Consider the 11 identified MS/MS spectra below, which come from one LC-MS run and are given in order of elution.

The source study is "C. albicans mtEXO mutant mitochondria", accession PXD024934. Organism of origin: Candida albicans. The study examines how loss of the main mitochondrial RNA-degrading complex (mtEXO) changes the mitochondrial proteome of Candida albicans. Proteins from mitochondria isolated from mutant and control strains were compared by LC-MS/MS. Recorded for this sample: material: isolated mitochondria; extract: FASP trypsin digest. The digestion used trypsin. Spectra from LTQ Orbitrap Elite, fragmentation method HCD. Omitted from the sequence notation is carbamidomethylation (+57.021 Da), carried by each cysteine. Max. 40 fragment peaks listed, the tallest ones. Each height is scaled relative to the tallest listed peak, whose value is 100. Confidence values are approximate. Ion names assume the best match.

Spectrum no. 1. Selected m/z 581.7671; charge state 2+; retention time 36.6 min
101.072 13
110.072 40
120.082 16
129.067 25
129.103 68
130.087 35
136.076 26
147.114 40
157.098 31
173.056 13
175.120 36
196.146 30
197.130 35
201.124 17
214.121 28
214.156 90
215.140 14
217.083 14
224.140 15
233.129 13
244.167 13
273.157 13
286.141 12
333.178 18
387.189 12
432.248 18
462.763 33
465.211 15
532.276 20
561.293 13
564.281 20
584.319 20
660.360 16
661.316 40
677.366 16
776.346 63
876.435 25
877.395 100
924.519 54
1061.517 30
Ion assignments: [(175.120, "y1"), (532.276, "y4"), (661.316, "y5"), (776.346, "y6"), (877.395, "y7"), (173.056, "b2"), (286.141, "b3"), (387.189, "b4")]
Best candidate: GDITDEEVER (confidence 99%)

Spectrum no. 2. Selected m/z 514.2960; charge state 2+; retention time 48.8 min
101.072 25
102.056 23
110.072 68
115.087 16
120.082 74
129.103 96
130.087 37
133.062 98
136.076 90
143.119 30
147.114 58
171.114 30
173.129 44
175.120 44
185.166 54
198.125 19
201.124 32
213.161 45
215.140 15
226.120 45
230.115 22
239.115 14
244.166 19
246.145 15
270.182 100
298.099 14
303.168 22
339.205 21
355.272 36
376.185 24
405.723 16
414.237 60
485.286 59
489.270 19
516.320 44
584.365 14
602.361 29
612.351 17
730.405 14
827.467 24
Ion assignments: [(147.114, "y1"), (376.185, "y3"), (489.270, "y4"), (827.467, "y7"), (414.237, "y7²⁺"), (201.124, "b2"), (129.103, "y1-H2O"), (130.087, "y1-NH3"), (405.723, "y7-NH3²⁺"), (173.129, "a2"), (270.182, "a3"), (339.205, "PQL internal"), (101.072, "immonium Q")]
Best candidate: ISPQLINDK (confidence 99%)

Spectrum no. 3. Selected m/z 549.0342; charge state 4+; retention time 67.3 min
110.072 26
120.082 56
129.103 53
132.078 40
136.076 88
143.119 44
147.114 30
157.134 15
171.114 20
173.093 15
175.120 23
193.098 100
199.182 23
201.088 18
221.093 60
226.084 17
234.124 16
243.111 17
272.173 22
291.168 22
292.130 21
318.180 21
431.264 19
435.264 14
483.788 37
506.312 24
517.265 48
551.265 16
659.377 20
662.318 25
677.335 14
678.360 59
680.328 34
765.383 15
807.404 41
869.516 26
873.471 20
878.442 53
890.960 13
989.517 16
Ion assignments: [(147.114, "y1"), (291.168, "y3"), (517.265, "y5"), (765.383, "y7"), (677.335, "y12²⁺"), (890.960, "y17²⁺"), (243.111, "b2"), (129.103, "y1-H2O"), (226.084, "b2-NH3"), (110.072, "immonium H"), (120.082, "immonium F")]
Best candidate: NQGLSGGLLHSHVQTFPEGSK (confidence 90%)

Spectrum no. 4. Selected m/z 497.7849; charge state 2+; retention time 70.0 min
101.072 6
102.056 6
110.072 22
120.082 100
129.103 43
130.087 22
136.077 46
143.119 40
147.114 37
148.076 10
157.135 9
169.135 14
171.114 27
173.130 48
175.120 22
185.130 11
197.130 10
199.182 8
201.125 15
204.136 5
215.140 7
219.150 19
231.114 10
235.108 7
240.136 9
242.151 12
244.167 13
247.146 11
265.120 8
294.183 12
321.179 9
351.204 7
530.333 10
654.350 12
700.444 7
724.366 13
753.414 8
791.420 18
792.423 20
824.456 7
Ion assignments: [(147.114, "y1"), (321.179, "y3"), (654.350, "y6"), (753.414, "y7"), (824.456, "y8"), (171.114, "b2"), (242.151, "b3"), (129.103, "y1-H2O"), (130.087, "y1-NH3"), (143.119, "a2"), (120.082, "immonium F")]
Best candidate: GLAVSFVSSK (confidence 99%)

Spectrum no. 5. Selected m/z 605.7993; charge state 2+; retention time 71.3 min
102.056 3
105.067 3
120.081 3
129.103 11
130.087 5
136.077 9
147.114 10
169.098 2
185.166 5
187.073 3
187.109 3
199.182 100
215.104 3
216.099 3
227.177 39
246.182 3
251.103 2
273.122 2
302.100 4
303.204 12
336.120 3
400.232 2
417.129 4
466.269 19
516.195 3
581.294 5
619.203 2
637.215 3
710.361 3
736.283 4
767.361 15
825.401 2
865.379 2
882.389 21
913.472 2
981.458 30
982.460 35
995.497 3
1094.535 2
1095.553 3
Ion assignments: [(400.232, "y4"), (710.361, "y6"), (825.401, "y7"), (995.497, "y9"), (216.099, "b2"), (273.122, "b3"), (120.081, "immonium F"), (136.077, "immonium Y")]
Best candidate: SQGIDFYPAGR (confidence 90%)
Likely interfering peptide: LIVDGEDYGVK [z=2] - y1 147.114, b2 227.177, y2 246.182, y3 303.204, y4 466.269, y5 581.294, y7 767.361, y8 882.389, y9 981.458, y10 1094.535

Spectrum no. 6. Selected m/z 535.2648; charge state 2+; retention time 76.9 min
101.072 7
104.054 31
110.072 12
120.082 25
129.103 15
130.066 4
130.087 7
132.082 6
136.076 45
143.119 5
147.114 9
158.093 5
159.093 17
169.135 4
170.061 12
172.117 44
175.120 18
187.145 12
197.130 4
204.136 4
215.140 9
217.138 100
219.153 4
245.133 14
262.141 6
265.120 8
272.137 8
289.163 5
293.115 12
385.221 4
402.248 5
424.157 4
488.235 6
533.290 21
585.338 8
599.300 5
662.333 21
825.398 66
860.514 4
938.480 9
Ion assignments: [(175.120, "y1"), (289.163, "y2"), (402.248, "y3"), (533.290, "y4"), (662.333, "y5"), (825.398, "y6"), (938.480, "y7"), (245.133, "b2"), (158.093, "y1-NH3"), (272.137, "y2-NH3"), (385.221, "y3-NH3"), (217.138, "a2"), (265.120, "YE-CO internal"), (293.115, "YE internal"), (424.157, "YEM internal"), (104.054, "immonium M"), (136.076, "immonium Y")]
Best candidate: MIYEMLNR (confidence 99%)

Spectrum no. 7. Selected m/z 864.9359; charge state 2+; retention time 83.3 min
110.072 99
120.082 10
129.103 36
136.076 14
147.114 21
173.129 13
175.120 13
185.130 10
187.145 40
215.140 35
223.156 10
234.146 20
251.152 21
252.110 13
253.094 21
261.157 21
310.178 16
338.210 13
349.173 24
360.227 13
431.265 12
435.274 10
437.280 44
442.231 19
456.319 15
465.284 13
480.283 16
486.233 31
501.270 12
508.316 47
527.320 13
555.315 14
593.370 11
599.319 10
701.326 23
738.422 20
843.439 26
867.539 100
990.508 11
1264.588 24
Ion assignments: [(147.114, "y1"), (234.146, "y2"), (349.173, "y3"), (486.233, "y4"), (599.319, "y5"), (843.439, "y7"), (990.508, "y8"), (1264.588, "y10"), (701.326, "y11²⁺"), (215.140, "b2"), (465.284, "b4"), (129.103, "y1-H2O"), (187.145, "a2"), (223.156, "LH-CO internal"), (251.152, "LH internal"), (252.110, "HN internal"), (253.094, "HD internal"), (110.072, "immonium H"), (120.082, "immonium F")]
Best candidate: TILHNCFPFLHDSK (confidence 99%)

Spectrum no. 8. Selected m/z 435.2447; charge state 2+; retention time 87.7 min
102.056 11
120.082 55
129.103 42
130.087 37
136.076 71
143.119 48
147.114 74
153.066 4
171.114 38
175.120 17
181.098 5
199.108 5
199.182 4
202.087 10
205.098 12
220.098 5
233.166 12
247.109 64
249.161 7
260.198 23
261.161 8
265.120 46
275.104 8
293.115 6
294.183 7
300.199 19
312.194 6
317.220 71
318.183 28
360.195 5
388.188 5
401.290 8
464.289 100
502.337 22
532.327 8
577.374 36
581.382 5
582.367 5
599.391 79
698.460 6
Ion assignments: [(147.114, "y1"), (260.198, "y2"), (317.220, "y3"), (464.289, "y4"), (577.374, "y5"), (293.115, "b2"), (129.103, "y1-H2O"), (130.087, "y1-NH3"), (275.104, "b2-H2O"), (388.188, "b3-H2O"), (102.056, "a1"), (265.120, "a2"), (205.098, "FG internal"), (233.166, "IF-CO internal"), (261.161, "IF internal"), (318.183, "IFG internal"), (120.082, "immonium F"), (136.076, "immonium Y")]
Best candidate: EYIFGLK (confidence 99%)
Likely interfering peptide: GLVPTLIR [z=2] - b2 171.114, y1 175.120, y3 401.290, y4 502.337, y5 599.391, y6 698.460

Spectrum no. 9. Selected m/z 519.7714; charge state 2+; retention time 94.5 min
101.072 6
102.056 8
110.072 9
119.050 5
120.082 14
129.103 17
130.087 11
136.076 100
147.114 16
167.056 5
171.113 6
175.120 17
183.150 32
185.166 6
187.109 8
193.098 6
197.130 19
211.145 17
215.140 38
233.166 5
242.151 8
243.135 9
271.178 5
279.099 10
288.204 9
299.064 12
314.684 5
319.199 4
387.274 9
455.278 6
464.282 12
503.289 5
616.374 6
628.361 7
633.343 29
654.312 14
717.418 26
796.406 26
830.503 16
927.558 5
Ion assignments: [(175.120, "y1"), (288.204, "y2"), (387.274, "y3"), (633.343, "y5"), (796.406, "y6"), (243.135, "b2"), (271.178, "y2-NH3"), (102.056, "a1"), (215.140, "a2"), (279.099, "YD internal"), (136.076, "immonium Y")]
Best candidate: ELYDMVLR (confidence 99%)

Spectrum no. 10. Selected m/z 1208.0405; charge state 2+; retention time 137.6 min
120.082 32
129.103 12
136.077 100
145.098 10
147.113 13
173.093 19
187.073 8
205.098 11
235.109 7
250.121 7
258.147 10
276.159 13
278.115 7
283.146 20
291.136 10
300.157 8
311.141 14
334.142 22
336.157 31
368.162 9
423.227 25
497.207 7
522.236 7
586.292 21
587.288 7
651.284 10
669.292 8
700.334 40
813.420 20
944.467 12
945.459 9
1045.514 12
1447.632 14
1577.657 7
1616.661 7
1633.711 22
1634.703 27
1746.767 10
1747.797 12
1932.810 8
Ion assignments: [(147.113, "y1"), (276.159, "y2"), (423.227, "y3"), (586.292, "y4"), (700.334, "y5"), (813.420, "y6"), (944.467, "y7"), (1045.514, "y8"), (1447.632, "y11"), (1633.711, "y13"), (173.093, "b2"), (336.157, "b3"), (669.292, "b6"), (129.103, "y1-H2O"), (258.147, "y2-H2O"), (522.236, "b5-H2O"), (651.284, "b6-H2O"), (145.098, "a2"), (187.073, "GE internal"), (205.098, "FG internal"), (235.109, "AY internal"), (250.121, "NY-CO internal"), (278.115, "NY internal"), (283.146, "YF-CO internal"), (300.157, "GEL internal"), (311.141, "YF internal"), (334.142, "FGE internal"), (368.162, "YFG internal"), (497.207, "YFGE internal"), (120.082, "immonium F"), (136.077, "immonium Y"), (1634.703, "y13 M+1")]
Best candidate: TAYFGELGENCQTMINYFEK (confidence 99%)

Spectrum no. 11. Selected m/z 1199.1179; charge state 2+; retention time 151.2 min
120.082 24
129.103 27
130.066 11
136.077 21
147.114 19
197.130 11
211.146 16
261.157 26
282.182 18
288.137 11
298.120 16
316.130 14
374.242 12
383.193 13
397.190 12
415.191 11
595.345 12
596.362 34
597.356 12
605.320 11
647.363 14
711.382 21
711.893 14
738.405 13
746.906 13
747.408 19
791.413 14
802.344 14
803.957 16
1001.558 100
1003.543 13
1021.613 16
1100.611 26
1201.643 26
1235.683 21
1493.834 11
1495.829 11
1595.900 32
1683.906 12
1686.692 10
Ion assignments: [(147.114, "y1"), (605.320, "y5"), (791.413, "y7"), (1001.558, "y9"), (1100.611, "y10"), (1595.900, "y15"), (316.130, "b2"), (415.191, "b3"), (802.344, "b7"), (129.103, "y1-H2O"), (298.120, "b2-H2O"), (397.190, "b3-H2O"), (288.137, "a2"), (383.193, "PGDL internal"), (595.345, "PGDLIV internal")]
Best candidate: EWVDANSPGDLIVPLSVSLEEK (confidence 90%)